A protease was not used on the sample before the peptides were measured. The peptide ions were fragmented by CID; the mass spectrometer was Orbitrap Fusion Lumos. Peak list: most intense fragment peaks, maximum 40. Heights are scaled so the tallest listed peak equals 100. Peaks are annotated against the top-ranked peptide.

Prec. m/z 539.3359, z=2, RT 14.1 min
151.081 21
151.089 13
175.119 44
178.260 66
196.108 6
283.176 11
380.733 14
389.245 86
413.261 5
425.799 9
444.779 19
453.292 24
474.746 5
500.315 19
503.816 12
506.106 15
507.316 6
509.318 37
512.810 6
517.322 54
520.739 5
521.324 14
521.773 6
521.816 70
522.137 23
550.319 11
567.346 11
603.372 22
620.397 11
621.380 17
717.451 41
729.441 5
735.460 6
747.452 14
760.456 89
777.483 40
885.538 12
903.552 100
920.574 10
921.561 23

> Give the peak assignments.
y1 (175.119), y4 (567.346), y6 (777.483), y6^2 (389.245), y7^2 (453.292), y8^2 (503.816), b7 (747.452), b8 (903.552), y3-NH3 (413.261), y4-NH3 (550.319), y6-NH3 (760.456), y6-NH3^2 (380.733), y7-NH3^2 (444.779), b3-H2O (283.176), b7-H2O (729.441), b8-H2O (885.538), internal-PLHVR (603.372)

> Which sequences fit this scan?
1) ATKPLHVRR - 0.99

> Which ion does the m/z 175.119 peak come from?
Identity of m/z 175.119: y1 - the last residue (R), charge 1+.